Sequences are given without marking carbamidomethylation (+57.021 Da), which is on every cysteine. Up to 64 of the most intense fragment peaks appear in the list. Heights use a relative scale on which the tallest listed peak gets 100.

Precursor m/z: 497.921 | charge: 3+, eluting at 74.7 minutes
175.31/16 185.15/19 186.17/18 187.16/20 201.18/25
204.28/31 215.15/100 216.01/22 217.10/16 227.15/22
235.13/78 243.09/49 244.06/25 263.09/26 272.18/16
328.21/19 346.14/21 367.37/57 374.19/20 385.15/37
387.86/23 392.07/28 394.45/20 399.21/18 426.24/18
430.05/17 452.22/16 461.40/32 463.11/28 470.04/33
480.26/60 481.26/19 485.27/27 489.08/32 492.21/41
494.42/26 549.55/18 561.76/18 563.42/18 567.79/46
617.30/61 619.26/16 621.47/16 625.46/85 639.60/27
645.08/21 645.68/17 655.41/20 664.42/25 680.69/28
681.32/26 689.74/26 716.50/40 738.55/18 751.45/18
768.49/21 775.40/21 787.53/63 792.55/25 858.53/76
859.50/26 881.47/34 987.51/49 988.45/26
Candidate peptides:
1. LEN[Deamidated]FEAAVHLYGK (confident, 99%)
Modifications: deamidation on N3; Formula: C69H102N16O21; Explained intensity: 50%; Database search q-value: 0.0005; From protein: Small glutamine-rich tetratricopeptide repeat-containing protein alpha (Sgta, Q8BJU0); Protein positions: 105-117; Organism: Mus musculus; Precursor neutral mass: 1490.741 Da
Peak labels:
175.31/16[?] 185.15/19[?] 186.17/18[?] 187.16/20[y2-NH3] 201.18/25[?]
204.28/31[y2] 215.15/100[a2] 216.01/22[?] 217.10/16[?] 227.15/22[?]
235.13/78[?] 243.09/49[b2] 244.06/25[?] 263.09/26[?] 272.18/16[?]
328.21/19[?] 346.14/21[?] 367.37/57[y3] 374.19/20[?] 385.15/37[?]
387.86/23[?] 392.07/28[?] 394.45/20[y7++] 399.21/18[?] 426.24/18[?]
430.05/17[y8++] 452.22/16[?] 461.40/32[?] 463.11/28[?] 470.04/33[?]
480.26/60[y4] 481.26/19[y4 13C] 485.27/27[?] 489.08/32[?] 492.21/41[prec-H2O+++]
494.42/26[y9++] 549.55/18[?] 561.76/18[?] 563.42/18[b10++] 567.79/46[y10++]
617.30/61[y5] 619.26/16[?] 621.47/16[?] 625.46/85[y11++] 639.60/27[?]
645.08/21[b11++] 645.68/17[?] 655.41/20[?] 664.42/25[?] 680.69/28[?]
681.32/26[?] 689.74/26[y12++] 716.50/40[y6] 738.55/18[?] 751.45/18[?]
768.49/21[?] 775.40/21[?] 787.53/63[y7] 792.55/25[?] 858.53/76[y8]
859.50/26[y8 13C] 881.47/34[?] 987.51/49[y9] 988.45/26[y9 13C]

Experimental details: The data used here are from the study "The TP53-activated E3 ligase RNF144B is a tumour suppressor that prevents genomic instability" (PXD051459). The sample under study is from Mus musculus. Sample details: material: oncogene-expressing (E1A, HRas G12V) mouse embryonic fibroblasts; genotype: Rnf144b knockdown (shRNA); medium: DMEM with 10% FBS. Proteolytic enzyme: trypsin. Spectra were acquired by HCD fragmentation; the instrument was Orbitrap Eclipse. The fragment scans are low resolution (about ±0.5 m/z).